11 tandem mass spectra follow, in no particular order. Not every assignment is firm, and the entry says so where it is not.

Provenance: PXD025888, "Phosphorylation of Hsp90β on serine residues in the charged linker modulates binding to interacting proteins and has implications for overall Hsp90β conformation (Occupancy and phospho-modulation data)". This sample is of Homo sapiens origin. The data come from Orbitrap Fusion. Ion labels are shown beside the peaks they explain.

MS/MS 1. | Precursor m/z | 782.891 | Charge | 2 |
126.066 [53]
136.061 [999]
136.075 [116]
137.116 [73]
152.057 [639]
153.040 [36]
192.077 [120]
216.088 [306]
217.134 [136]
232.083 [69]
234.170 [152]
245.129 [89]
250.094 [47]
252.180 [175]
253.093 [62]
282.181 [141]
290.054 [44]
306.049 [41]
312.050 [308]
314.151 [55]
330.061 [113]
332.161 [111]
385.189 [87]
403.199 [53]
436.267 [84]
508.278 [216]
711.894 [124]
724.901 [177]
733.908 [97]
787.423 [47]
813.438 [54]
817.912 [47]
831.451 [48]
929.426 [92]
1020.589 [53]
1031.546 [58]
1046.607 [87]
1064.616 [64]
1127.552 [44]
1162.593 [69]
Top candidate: not identified

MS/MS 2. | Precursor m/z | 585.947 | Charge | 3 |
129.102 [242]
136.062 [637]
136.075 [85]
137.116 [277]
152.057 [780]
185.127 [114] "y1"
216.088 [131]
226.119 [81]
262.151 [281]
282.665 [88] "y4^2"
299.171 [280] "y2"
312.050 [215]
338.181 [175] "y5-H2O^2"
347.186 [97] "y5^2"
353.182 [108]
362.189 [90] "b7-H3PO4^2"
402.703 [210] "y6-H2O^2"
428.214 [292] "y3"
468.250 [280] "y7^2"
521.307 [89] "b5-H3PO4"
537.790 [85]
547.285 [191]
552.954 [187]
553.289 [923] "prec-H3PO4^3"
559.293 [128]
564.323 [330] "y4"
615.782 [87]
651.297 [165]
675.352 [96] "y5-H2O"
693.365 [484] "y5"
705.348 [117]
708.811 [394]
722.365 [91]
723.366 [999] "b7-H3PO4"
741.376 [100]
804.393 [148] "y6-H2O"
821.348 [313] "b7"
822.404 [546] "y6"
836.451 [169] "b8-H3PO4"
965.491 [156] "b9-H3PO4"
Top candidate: R(+10.01)LAS(+79.97)TSDIEEK(+8.01)ENR(+10.01) [0.55]; alternatively R(+10.01)LASTS(+79.97)DIEEK(+8.01)ENR(+10.01) [0.25]; alternatively R(+10.01)LAST(+79.97)SDIEEK(+8.01)ENR(+10.01) [0.20]
Localization is not certain.

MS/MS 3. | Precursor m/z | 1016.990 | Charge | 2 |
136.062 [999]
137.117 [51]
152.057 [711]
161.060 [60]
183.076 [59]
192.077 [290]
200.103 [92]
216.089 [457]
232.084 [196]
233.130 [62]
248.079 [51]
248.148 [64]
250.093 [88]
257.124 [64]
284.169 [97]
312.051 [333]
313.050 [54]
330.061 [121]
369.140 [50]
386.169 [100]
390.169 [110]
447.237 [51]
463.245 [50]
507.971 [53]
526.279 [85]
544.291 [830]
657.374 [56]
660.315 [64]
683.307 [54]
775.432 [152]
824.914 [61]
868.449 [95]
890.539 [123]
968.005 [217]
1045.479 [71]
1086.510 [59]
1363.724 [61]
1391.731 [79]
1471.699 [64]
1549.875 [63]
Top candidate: not identified

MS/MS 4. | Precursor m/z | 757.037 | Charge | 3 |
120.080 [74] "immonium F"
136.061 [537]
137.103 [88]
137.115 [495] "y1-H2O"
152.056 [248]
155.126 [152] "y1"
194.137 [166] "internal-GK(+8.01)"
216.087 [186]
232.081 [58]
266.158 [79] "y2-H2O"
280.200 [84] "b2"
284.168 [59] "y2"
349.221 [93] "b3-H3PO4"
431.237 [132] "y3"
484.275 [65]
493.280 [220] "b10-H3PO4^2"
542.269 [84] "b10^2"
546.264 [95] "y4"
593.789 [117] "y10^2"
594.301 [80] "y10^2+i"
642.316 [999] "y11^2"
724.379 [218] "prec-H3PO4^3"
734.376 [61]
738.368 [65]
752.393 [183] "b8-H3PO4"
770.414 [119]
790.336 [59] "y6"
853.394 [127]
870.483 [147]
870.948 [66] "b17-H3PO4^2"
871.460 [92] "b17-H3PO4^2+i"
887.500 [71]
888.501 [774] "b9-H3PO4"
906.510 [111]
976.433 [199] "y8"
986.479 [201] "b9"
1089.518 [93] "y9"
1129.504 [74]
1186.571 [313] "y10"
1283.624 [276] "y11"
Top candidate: R(+10.01)LS(+79.97)SASTGK(+8.01)PPLSVEDDFEK(+8.01) [0.45]; alternatively R(+10.01)LSSAS(+79.97)TGK(+8.01)PPLSVEDDFEK(+8.01) [0.25]; alternatively R(+10.01)LSS(+79.97)ASTGK(+8.01)PPLSVEDDFEK(+8.01) [0.20]; alternatively R(+10.01)LSSAST(+79.97)GK(+8.01)PPLSVEDDFEK(+8.01) [0.05]
Localization is not certain.

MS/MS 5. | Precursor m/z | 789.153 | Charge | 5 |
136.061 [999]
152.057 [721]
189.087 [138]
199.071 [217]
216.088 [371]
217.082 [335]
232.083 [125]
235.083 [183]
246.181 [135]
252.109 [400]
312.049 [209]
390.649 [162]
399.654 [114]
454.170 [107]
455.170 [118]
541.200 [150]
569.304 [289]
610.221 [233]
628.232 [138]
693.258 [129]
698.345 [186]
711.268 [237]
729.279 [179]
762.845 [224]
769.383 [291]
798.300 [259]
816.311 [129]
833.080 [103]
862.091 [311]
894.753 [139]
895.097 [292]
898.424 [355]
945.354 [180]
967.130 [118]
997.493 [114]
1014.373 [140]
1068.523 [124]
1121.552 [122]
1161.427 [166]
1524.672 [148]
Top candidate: not identified

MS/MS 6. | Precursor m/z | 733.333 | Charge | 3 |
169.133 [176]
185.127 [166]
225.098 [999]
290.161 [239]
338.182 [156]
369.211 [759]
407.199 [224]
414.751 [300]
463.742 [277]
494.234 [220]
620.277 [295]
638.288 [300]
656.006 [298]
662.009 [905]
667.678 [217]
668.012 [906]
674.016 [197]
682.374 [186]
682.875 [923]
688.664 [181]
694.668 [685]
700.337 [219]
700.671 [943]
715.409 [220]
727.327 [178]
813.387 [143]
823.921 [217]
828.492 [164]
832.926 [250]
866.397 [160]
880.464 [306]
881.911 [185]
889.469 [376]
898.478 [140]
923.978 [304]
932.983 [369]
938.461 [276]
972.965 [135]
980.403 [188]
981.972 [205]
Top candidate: no reliable match

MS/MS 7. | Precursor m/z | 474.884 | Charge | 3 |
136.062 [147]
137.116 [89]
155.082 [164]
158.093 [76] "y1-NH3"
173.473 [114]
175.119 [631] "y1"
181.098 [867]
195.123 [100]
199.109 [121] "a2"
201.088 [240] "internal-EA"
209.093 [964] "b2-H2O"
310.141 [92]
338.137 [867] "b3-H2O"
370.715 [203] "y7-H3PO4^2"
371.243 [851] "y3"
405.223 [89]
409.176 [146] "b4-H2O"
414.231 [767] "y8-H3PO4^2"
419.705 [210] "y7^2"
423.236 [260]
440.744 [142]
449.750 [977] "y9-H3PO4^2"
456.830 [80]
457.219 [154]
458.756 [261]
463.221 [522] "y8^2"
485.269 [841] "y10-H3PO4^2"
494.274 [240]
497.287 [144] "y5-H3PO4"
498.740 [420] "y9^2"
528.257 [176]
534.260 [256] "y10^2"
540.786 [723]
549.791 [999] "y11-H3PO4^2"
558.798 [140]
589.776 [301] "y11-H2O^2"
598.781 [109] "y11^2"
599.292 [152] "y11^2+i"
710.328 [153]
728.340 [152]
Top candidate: EPEAASSRGS(+79.97)PVR [0.90]; alternatively EPEAASS(+79.97)RGSPVR [0.10]
Localization is not certain.
Modified residues: phosphorylation on S10

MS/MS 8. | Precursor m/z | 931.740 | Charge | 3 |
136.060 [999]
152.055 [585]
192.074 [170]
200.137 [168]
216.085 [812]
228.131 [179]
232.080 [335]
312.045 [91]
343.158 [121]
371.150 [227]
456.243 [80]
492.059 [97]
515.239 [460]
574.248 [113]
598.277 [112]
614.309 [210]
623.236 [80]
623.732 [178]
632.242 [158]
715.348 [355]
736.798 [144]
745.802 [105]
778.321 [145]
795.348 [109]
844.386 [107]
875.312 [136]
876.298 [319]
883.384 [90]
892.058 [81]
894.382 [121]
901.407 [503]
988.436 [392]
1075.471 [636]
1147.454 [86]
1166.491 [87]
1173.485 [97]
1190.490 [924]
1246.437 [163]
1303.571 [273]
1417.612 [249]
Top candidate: unassigned

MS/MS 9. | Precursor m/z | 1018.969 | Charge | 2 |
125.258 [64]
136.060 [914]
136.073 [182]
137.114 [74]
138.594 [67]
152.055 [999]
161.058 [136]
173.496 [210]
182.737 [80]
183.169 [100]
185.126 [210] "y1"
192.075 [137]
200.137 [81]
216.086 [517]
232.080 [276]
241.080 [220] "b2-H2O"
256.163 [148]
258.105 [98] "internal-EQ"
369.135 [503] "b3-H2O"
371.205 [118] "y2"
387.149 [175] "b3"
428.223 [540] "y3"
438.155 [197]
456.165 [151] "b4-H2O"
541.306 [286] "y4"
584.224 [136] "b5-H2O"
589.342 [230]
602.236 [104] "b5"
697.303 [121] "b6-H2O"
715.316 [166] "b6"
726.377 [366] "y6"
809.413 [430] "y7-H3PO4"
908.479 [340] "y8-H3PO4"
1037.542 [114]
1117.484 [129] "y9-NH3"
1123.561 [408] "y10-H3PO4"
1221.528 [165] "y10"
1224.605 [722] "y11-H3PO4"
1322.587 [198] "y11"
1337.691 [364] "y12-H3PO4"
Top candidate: EEQSQITSQVT(+79.97)GQIGWR(+10.01) [0.98]
Modified residues: phosphorylation on T11 and a heavy SILAC label on R17

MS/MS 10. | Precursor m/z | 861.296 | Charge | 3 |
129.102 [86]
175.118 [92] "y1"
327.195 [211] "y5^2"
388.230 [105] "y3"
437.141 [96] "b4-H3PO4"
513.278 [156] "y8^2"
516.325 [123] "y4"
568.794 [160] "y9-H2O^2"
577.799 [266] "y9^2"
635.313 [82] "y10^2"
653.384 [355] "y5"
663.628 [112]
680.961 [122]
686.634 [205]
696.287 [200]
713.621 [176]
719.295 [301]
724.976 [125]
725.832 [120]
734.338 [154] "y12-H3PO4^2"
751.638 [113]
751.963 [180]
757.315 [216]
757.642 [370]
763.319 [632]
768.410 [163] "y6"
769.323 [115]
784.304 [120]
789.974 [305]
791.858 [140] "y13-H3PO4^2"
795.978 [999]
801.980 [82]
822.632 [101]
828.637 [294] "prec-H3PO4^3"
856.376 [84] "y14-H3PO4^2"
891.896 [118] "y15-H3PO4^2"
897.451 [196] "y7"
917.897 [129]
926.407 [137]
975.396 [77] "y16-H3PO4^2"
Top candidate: DDS(+79.97)HS(+79.97)AEDS(+79.97)EDEKEDHKNVR [0.99]
Modified residues: phosphorylation on S3, phosphorylation on S5 and phosphorylation on S9

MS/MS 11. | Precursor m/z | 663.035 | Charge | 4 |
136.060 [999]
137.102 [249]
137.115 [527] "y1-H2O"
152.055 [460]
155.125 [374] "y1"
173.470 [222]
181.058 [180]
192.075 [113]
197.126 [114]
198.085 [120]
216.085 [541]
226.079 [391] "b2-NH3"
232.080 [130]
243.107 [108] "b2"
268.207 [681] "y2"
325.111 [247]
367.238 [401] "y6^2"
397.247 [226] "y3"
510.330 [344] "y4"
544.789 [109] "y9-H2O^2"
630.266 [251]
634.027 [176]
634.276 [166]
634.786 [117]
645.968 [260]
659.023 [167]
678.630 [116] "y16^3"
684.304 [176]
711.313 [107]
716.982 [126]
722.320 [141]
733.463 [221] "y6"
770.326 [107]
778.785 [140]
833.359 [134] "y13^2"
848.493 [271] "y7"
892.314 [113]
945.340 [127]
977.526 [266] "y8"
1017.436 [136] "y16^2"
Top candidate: QNGSNDSDR(+10.01)YS(+79.97)DNEEDSK(+8.01)IELK(+8.01) [0.55]; alternatively QNGSNDS(+79.97)DR(+10.01)YSDNEEDSK(+8.01)IELK(+8.01) [0.25]; alternatively QNGS(+79.97)NDSDR(+10.01)YSDNEEDSK(+8.01)IELK(+8.01) [0.10]
Localization is not certain.